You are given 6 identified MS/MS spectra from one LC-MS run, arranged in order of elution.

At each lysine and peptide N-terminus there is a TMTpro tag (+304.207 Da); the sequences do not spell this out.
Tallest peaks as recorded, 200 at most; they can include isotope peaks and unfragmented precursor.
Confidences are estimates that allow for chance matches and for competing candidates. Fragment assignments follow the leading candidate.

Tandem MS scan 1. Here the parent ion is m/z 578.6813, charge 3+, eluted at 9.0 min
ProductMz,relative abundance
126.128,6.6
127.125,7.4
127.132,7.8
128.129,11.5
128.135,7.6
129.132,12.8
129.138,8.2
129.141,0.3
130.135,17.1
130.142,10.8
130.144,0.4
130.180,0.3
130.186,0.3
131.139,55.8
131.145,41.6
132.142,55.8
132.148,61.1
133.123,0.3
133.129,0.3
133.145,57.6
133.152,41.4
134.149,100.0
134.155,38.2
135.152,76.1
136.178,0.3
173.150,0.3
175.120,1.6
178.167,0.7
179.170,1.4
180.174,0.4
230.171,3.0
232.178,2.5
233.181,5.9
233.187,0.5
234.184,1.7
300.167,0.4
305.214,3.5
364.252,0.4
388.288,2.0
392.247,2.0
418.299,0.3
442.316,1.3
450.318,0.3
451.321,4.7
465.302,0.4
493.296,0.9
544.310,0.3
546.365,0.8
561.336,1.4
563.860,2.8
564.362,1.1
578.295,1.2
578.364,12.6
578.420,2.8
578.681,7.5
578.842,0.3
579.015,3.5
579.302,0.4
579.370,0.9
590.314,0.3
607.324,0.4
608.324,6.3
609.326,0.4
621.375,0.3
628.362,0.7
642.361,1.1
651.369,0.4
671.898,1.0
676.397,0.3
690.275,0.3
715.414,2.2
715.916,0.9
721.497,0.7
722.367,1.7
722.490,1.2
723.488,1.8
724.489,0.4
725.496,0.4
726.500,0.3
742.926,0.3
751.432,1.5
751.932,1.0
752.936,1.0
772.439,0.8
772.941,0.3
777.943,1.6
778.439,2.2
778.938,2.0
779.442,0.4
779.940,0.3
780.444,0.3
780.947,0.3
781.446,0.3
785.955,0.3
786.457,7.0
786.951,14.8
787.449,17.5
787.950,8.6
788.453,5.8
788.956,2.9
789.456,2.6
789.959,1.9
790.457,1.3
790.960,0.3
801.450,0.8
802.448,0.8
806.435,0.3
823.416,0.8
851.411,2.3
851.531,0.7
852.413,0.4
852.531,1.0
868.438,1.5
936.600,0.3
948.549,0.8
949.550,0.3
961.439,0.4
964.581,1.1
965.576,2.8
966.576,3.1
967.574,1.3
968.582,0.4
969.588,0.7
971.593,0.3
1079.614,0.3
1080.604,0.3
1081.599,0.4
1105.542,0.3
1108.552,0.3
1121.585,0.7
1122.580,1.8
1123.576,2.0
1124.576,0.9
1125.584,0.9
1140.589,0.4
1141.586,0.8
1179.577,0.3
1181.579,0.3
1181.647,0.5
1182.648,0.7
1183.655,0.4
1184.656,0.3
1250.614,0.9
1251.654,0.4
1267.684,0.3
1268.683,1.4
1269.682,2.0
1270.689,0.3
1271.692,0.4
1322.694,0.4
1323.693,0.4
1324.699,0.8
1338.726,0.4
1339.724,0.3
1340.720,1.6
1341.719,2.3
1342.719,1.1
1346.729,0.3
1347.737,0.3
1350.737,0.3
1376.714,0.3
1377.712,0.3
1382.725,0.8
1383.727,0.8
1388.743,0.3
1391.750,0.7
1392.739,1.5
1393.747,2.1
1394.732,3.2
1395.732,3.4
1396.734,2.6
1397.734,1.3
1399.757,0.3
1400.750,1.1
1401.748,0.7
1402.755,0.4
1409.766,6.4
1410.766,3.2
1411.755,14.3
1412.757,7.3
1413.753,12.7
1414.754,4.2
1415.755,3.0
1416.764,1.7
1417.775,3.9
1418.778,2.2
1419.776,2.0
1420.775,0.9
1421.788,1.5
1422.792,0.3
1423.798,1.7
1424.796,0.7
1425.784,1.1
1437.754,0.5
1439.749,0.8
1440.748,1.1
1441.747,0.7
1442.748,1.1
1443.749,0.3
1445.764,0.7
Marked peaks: reporter 126.128 | reporter 127.125 | reporter 127.132 | reporter 128.129 | reporter 128.135 | reporter 129.132 | reporter 129.138 | reporter 129.141 | reporter 130.135 | reporter 130.142 | reporter 130.144 | reporter 131.139 | reporter 131.145 | reporter 132.142 | reporter 132.148 | reporter 133.145 | reporter 133.152 | reporter 134.149 | reporter 134.155 | reporter 135.152 | tag ion 305.214 | a1+ 364.252 | b1+ 392.247 | y2++ 442.316 | y1+ 451.321 | a2+ 465.302 | b2+ 493.296 | y4++ 563.860 | y4++ iso1 564.362 | precursor+++ 578.681 | precursor+++ iso1 579.015 | b3-H2O+ 590.314 | b3+ 608.324 | b3+ iso1 609.326 | y5++ 621.375 | b6++ 642.361 | y6++ 671.898 | b4+ 722.367 | a5+ 823.416 | b5+ 851.411 | b5+ iso1 852.413
Sequence: STDNEKK (strong, 90%)

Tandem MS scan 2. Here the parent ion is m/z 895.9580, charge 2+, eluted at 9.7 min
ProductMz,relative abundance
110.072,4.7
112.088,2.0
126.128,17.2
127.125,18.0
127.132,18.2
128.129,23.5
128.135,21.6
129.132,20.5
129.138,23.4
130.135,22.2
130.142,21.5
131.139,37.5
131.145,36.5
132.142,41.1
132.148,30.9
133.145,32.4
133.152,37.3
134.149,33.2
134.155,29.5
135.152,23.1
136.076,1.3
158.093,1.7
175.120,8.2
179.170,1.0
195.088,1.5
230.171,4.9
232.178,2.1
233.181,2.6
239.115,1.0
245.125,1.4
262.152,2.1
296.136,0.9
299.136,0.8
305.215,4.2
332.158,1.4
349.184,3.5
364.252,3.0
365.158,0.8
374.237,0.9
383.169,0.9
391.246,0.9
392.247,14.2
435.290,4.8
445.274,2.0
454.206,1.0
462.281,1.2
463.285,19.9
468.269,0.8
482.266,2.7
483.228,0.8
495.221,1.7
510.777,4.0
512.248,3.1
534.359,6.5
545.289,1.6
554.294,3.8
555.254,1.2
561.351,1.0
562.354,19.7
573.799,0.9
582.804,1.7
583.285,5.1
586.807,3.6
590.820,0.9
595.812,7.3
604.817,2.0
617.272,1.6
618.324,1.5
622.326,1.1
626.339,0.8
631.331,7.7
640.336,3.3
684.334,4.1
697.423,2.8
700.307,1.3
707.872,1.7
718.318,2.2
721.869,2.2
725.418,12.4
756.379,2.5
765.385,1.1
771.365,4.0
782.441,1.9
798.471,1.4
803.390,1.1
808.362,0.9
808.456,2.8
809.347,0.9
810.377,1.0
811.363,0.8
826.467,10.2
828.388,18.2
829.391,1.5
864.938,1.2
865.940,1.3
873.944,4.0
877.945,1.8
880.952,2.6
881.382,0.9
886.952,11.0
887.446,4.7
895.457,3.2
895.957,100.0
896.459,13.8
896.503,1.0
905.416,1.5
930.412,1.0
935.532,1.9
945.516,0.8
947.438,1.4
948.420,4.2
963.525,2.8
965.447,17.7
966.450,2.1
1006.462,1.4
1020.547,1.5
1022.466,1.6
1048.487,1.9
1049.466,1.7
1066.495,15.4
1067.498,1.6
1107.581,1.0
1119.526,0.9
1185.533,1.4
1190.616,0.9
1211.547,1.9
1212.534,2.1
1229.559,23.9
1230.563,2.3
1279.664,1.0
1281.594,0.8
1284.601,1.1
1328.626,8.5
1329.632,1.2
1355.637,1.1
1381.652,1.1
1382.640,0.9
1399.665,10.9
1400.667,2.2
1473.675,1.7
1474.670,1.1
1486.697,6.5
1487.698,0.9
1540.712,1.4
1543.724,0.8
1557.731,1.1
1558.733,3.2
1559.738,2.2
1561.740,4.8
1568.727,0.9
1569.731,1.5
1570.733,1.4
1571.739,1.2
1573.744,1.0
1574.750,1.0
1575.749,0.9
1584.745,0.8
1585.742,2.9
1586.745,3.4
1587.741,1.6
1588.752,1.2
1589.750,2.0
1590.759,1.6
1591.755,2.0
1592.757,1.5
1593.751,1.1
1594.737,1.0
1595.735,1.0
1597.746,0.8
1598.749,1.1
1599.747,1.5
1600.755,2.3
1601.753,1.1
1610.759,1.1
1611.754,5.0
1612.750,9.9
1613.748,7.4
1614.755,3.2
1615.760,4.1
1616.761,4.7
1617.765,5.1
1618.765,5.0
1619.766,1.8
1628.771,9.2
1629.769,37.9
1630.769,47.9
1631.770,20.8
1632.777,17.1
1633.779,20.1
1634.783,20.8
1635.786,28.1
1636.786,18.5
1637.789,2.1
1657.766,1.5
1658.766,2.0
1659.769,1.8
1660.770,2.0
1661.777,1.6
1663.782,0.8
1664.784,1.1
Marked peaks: immonium H 110.072 | immonium R-NH3 112.088 | reporter 126.128 | reporter 127.125 | reporter 127.132 | reporter 128.129 | reporter 128.135 | reporter 129.132 | reporter 129.138 | reporter 130.135 | reporter 130.142 | reporter 131.139 | reporter 131.145 | reporter 132.142 | reporter 132.148 | reporter 133.145 | reporter 133.152 | reporter 134.149 | reporter 134.155 | reporter 135.152 | immonium Y 136.076 | y1-NH3+ 158.093 | y1+ 175.120 | int. HG 195.088 | int. TH 239.115 | y2-NH3+ 245.125 | y2+ 262.152 | int. THG 296.136 | tag ion 305.215 | y3-NH3+ 332.158 | y3+ 349.184 | a1+ 364.252 | int. THGS 383.169 | b1+ 392.247 | a2+ 435.290 | b2-H2O+ 445.274 | b2+ 463.285 | y9++ 483.228 | y4-NH3+ 495.221 | b7++ 510.777 | y4+ 512.248 | a3+ 534.359 | b8-H2O++ 545.289 | b8++ 554.294 | b3+ 562.354 | y5+ 583.285 | b9-H2O++ 595.812 | b9++ 604.817 | b10-H2O++ 631.331 | b10++ 640.336 | y6+ 684.334 | a4+ 697.423 | b11++ 721.869 | b4+ 725.418 | b12-H2O++ 756.379 | b12++ 765.385 | y7+ 771.365 | a5+ 798.471 | b5-H2O+ 808.456 | y8-H2O+ 810.377 | y8-NH3+ 811.363 | b5+ 826.467 | y8+ 828.388 | y8+ iso1 829.391 | precursor-H2O++ 886.952 | precursor-H2O++ iso1 887.446 | precursor++ 895.957 | precursor++ iso1 896.459 | a6+ 935.532 | b6-H2O+ 945.516 | y9-H2O+ 947.438 | y9-NH3+ 948.420 | b6+ 963.525 | y9+ 965.447 | y9+ iso1 966.450 | b7+ 1020.547 | y10-H2O+ 1048.487 | y10-NH3+ 1049.466 | y10+ 1066.495 | y10+ iso1 1067.498 | b8+ 1107.581 | b9-H2O+ 1190.616 | y11-H2O+ 1211.547 | y11-NH3+ 1212.534 | y11+ 1229.559 | y11+ iso1 1230.563 | b10+ 1279.664 | y12+ 1328.626 | y12+ iso1 1329.632 | y13-H2O+ 1381.652 | y13+ 1399.665 | y13+ iso1 1400.667
Sequence: SAVYTHGSTAYSSR (very strong, 99%)

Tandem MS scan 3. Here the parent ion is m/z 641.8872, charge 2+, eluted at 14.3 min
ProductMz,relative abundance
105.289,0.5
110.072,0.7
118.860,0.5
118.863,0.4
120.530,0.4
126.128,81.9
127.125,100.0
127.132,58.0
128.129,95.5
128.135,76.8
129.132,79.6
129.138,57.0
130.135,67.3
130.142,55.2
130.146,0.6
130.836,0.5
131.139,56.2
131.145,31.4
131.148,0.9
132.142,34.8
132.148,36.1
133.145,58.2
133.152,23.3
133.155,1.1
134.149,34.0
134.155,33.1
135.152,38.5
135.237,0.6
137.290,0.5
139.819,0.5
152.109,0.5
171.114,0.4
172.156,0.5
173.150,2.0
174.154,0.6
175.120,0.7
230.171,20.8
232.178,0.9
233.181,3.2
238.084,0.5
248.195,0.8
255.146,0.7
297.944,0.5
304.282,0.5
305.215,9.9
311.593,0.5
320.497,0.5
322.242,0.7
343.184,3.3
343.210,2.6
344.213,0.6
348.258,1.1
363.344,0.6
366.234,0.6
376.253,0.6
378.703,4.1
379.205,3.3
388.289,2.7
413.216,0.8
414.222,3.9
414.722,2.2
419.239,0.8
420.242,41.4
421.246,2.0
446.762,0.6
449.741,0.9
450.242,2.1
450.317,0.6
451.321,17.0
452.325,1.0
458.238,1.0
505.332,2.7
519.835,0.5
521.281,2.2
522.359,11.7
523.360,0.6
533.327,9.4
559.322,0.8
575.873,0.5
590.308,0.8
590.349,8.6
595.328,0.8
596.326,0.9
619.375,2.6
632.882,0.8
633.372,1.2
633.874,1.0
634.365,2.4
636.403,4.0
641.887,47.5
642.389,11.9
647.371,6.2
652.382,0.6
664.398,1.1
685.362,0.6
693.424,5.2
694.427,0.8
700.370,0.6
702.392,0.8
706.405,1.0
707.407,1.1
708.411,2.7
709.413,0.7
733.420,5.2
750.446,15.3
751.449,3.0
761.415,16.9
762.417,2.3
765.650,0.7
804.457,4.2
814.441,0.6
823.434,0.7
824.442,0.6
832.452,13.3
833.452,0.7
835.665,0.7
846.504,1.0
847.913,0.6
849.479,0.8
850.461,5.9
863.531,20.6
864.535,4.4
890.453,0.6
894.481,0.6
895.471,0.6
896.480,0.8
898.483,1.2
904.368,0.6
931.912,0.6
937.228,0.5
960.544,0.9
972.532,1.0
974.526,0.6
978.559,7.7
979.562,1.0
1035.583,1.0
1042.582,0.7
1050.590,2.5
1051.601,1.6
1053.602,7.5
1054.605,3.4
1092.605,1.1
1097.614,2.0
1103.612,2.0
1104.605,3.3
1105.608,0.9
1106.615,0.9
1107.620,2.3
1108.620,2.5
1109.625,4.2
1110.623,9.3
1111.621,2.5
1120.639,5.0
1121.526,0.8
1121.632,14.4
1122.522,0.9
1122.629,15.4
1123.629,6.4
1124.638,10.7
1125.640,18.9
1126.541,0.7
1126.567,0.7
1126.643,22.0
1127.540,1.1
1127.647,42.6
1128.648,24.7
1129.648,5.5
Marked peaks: reporter 126.128 | reporter 127.125 | reporter 127.132 | reporter 128.129 | reporter 128.135 | reporter 129.132 | reporter 129.138 | reporter 130.135 | reporter 130.142 | reporter 130.146 | reporter 131.139 | reporter 131.145 | reporter 131.148 | reporter 132.142 | reporter 132.148 | reporter 133.145 | reporter 133.152 | reporter 133.155 | reporter 134.149 | reporter 134.155 | reporter 135.152 | tag ion 305.215 | b1+ 420.242 | b1+ iso1 421.246 | y1+ 451.321 | y1+ iso1 452.325 | a2+ 505.332 | y2+ 522.359 | y2+ iso1 523.360 | b2+ 533.327 | b3+ 590.349 | y3-NH3+ 619.375 | precursor-H2O++ 632.882 | precursor-NH3++ 633.372 | precursor-NH3++ iso1 633.874 | y3+ 636.403 | precursor++ 641.887 | precursor++ iso1 642.389 | b4+ 647.371 | y4+ 693.424 | y4+ iso1 694.427 | y5-NH3+ 733.420 | y5+ 750.446 | y5+ iso1 751.449 | b5+ 761.415 | b5+ iso1 762.417 | a6+ 804.457 | b6-H2O+ 814.441 | b6+ 832.452 | b6+ iso1 833.452 | y6-NH3+ 846.504 | y6+ 863.531 | y6+ iso1 864.535
Sequence: DLGGNAK (very strong, 99%)

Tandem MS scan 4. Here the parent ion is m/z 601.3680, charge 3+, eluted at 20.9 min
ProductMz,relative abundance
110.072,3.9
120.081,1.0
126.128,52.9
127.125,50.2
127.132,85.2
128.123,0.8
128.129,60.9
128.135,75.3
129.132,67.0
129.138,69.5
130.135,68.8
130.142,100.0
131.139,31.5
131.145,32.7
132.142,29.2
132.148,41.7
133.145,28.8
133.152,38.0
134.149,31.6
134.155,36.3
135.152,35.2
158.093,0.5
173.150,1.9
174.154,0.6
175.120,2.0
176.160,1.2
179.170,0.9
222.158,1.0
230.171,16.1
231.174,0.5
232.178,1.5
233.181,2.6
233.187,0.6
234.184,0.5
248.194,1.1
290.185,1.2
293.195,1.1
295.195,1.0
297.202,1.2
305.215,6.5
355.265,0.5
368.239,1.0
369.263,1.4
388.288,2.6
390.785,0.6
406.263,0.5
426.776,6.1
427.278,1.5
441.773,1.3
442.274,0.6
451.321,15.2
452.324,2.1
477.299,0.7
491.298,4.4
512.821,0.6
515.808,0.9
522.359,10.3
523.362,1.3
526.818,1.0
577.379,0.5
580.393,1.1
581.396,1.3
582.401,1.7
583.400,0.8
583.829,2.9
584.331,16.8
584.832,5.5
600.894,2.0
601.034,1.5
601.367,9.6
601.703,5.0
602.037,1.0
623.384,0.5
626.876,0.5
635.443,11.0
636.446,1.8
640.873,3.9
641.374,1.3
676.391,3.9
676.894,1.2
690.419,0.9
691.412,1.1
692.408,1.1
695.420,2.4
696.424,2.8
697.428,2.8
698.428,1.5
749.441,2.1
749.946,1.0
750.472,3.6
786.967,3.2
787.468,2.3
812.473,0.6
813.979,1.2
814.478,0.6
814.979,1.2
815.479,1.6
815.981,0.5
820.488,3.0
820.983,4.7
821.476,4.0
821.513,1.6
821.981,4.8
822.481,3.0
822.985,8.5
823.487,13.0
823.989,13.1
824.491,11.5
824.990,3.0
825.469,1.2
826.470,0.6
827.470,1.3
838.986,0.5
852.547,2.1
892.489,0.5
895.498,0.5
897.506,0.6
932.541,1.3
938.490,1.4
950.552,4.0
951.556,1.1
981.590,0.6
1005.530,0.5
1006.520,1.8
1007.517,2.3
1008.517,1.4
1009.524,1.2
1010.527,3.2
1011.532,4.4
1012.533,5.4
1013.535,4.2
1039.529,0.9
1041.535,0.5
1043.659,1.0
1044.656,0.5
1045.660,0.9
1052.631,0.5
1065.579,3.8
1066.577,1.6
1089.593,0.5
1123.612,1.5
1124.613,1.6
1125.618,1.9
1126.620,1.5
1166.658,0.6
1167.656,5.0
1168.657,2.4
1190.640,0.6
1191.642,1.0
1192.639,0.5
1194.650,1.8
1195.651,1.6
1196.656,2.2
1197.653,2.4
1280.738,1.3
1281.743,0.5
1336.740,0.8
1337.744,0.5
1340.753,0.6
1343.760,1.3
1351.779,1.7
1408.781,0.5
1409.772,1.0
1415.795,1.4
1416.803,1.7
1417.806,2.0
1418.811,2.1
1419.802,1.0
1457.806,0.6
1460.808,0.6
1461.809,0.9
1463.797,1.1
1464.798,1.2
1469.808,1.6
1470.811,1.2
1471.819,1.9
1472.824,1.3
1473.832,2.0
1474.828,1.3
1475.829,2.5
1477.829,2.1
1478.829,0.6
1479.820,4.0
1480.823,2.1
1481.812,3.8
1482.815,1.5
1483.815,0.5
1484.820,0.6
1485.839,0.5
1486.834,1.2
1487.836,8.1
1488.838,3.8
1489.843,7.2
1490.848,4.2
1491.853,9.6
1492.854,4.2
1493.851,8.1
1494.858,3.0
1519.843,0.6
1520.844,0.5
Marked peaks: reporter 126.128 | reporter 127.125 | reporter 127.132 | reporter 128.123 | reporter 128.129 | reporter 128.135 | reporter 129.132 | reporter 129.138 | reporter 130.135 | reporter 130.142 | reporter 131.139 | reporter 131.145 | reporter 132.142 | reporter 132.148 | reporter 133.145 | reporter 133.152 | reporter 134.149 | reporter 134.155 | reporter 135.152 | tag ion 305.215 | b1++ 369.263 | b2++ 426.776 | b2++ iso1 427.278 | y1+ 451.321 | y1+ iso1 452.324 | b3++ 491.298 | y2+ 522.359 | y2+ iso1 523.362 | b4++ 526.818 | b5++ 584.331 | b5++ iso1 584.832 | precursor+++ 601.367 | precursor+++ iso1 601.703 | precursor+++ iso2 602.037 | y3+ 635.443 | y3+ iso1 636.446 | b6++ 640.873 | b6++ iso1 641.374 | b7++ 676.391 | b7++ iso1 676.894 | y4+ 750.472 | y5+ 821.513 | b2+ 852.547 | y6-H2O+ 932.541 | y6+ 950.552 | y6+ iso1 951.556 | b3+ 981.590 | b4+ 1052.631 | y7+ 1065.579 | y7+ iso1 1066.577 | b5+ 1167.656 | b5+ iso1 1168.657 | b6+ 1280.738 | b6+ iso1 1281.743 | b7+ 1351.779
Sequence: KDEADLAK (very strong, 99%)

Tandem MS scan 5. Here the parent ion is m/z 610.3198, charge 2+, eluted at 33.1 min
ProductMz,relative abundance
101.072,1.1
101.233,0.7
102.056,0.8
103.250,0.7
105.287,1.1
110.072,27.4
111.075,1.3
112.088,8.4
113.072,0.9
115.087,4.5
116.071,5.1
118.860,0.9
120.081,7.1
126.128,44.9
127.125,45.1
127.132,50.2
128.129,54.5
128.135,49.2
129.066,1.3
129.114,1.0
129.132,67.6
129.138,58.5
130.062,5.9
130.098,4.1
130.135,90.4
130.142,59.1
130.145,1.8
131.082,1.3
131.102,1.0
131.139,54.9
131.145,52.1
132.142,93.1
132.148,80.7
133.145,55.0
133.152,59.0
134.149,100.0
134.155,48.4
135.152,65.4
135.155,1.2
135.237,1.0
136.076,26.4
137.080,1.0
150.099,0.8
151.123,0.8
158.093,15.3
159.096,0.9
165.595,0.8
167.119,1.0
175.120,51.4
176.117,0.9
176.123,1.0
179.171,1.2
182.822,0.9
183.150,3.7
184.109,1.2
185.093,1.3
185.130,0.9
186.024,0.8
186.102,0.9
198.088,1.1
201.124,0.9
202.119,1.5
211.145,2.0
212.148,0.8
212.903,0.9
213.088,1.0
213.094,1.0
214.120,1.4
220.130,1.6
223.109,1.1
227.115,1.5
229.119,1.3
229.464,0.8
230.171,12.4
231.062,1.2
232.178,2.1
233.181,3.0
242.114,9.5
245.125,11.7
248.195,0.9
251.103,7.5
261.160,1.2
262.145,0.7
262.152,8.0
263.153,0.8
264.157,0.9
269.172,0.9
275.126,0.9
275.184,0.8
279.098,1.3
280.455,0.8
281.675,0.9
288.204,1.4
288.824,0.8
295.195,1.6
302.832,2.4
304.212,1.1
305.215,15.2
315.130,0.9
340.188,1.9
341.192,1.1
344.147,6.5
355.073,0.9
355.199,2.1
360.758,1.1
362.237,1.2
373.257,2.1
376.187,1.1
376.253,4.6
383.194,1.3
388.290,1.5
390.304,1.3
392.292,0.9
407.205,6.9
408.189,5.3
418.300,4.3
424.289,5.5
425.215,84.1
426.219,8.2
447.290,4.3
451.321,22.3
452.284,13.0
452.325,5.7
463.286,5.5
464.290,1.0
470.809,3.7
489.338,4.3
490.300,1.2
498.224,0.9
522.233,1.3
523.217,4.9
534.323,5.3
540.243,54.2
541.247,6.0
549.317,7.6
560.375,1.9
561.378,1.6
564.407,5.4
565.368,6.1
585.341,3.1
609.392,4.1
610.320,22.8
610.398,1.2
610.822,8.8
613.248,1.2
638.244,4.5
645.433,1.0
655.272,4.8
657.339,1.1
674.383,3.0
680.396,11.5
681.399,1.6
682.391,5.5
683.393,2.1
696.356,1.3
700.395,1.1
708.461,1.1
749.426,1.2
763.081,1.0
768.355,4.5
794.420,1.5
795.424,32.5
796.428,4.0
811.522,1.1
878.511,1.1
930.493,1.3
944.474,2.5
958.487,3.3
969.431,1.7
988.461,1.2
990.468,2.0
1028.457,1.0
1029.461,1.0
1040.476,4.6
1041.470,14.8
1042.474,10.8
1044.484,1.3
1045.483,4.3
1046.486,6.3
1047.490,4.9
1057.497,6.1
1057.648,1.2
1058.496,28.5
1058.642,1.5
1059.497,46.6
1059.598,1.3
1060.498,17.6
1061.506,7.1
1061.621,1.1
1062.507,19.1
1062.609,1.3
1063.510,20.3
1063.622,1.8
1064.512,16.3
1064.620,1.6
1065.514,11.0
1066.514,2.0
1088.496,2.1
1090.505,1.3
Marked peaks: immonium R-NH3 112.088 | immonium F 120.081 | reporter 126.128 | reporter 127.125 | reporter 127.132 | reporter 128.129 | reporter 128.135 | immonium R 129.114 | reporter 129.132 | reporter 129.138 | reporter 130.135 | reporter 130.142 | reporter 130.145 | reporter 131.139 | reporter 131.145 | reporter 132.142 | reporter 132.148 | reporter 133.145 | reporter 133.152 | reporter 134.149 | reporter 134.155 | reporter 135.152 | reporter 135.155 | immonium Y 136.076 | immonium Y iso1 137.080 | y1-NH3+ 158.093 | y1-NH3+ iso1 159.096 | y1+ 175.120 | y1+ iso1 176.123 | int. LD-CO 201.124 | int. YS-CO 223.109 | int. LD 229.119 | int. DD 231.062 | y2-NH3+ 245.125 | int. YS 251.103 | y2+ 262.152 | y2+ iso1 263.153 | int. DY 279.098 | tag ion 305.215 | int. LDD 344.147 | y3-H2O+ 407.205 | y3-NH3+ 408.189 | a1+ 424.289 | y3+ 425.215 | y3+ iso1 426.219 | b1+ 452.284 | y4-H2O+ 522.233 | y4-NH3+ 523.217 | y4+ 540.243 | y4+ iso1 541.247 | b2+ 565.368 | precursor++ 610.320 | precursor++ iso1 610.822 | y5-NH3+ 638.244 | y5+ 655.272 | b3+ 680.396 | b3+ iso1 681.399 | y6+ 768.355 | b4+ 795.424 | b4+ iso1 796.428 | a5+ 930.493 | b5+ 958.487
Sequence: FLDDYSR (very strong, 99%)

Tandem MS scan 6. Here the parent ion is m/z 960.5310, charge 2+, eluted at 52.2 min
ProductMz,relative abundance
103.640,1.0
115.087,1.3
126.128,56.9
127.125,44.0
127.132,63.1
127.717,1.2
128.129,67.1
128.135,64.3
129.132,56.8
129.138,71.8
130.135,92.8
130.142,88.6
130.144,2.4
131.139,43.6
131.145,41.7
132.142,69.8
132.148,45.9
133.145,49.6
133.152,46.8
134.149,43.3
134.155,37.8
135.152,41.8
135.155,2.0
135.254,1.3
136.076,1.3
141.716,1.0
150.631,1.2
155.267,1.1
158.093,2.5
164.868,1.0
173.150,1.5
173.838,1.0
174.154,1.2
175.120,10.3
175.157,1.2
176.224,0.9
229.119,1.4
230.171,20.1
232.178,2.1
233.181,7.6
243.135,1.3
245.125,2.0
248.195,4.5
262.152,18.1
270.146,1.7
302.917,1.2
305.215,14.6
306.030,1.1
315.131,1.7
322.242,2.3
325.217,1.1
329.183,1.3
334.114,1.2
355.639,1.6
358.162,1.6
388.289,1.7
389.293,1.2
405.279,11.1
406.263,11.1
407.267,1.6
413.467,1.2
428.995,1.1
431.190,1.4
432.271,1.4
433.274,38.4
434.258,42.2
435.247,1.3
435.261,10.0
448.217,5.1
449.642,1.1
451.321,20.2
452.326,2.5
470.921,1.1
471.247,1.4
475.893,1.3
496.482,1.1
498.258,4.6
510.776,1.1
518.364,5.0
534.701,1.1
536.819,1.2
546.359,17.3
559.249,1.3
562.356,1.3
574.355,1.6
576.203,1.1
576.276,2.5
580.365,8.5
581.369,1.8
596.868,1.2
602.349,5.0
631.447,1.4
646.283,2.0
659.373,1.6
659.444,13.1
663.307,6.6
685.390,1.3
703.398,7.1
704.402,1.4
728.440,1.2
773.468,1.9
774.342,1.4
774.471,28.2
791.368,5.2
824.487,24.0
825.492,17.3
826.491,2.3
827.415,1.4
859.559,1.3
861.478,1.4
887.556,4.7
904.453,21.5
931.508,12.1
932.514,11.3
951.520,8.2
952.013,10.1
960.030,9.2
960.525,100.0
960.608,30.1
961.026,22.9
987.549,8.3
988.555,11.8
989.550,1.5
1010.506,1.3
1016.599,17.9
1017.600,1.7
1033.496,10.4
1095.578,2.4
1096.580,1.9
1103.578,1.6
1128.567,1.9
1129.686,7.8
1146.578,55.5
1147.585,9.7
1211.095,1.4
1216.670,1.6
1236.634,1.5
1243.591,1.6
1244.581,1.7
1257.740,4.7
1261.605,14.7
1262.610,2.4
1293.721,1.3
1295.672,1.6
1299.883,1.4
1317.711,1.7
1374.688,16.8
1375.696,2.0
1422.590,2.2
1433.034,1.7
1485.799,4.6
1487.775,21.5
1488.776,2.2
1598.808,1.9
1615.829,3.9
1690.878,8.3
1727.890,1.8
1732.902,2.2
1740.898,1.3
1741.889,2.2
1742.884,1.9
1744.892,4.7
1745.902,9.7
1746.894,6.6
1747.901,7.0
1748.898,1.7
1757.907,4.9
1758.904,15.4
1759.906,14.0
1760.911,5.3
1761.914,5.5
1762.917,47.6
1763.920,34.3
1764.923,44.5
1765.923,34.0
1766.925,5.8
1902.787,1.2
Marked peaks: reporter 126.128 | reporter 127.125 | reporter 127.132 | reporter 128.129 | reporter 128.135 | reporter 129.132 | reporter 129.138 | reporter 130.135 | reporter 130.142 | reporter 130.144 | reporter 131.139 | reporter 131.145 | reporter 132.142 | reporter 132.148 | reporter 133.145 | reporter 133.152 | reporter 134.149 | reporter 134.155 | reporter 135.152 | reporter 135.155 | y1-NH3+ 158.093 | y1+ 175.120 | int. LD 229.119 | int. LE 243.135 | y2-NH3+ 245.125 | y2+ 262.152 | tag ion 305.215 | int. QGE 315.131 | int. LQS 329.183 | int. DLE 358.162 | a1+ 405.279 | y4-NH3+ 431.190 | b1+ 433.274 | y4+ 448.217 | int. LDLE 471.247 | a2+ 518.364 | b2+ 546.359 | y5-NH3+ 559.249 | y5+ 576.276 | a3+ 631.447 | y6-NH3+ 646.283 | b3+ 659.444 | y6+ 663.307 | y7-NH3+ 774.342 | b4+ 774.471 | y7+ 791.368 | a5+ 859.559 | b5+ 887.556 | y8+ 904.453 | precursor-H2O++ 951.520 | precursor-H2O++ iso1 952.013 | precursor++ 960.525 | precursor++ iso1 961.026 | b6+ 1016.599 | b6+ iso1 1017.600 | y9+ 1033.496 | y10-H2O+ 1128.567 | b7+ 1129.686 | y10+ 1146.578 | y10+ iso1 1147.585 | y11-H2O+ 1243.591 | y11-NH3+ 1244.581 | b8+ 1257.740 | y11+ 1261.605 | y11+ iso1 1262.610 | y12+ 1374.688 | y12+ iso1 1375.696 | y13+ 1487.775 | y13+ iso1 1488.776
Sequence: QLLDLELQSQGESR (very strong, 99%)

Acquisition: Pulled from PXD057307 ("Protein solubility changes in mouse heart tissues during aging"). Organism(s): Mus musculus. The sample: material: heart tissue; fraction: 31. Digestion of the proteins employed trypsin. Run on Q Exactive HF, fragmented with HCD.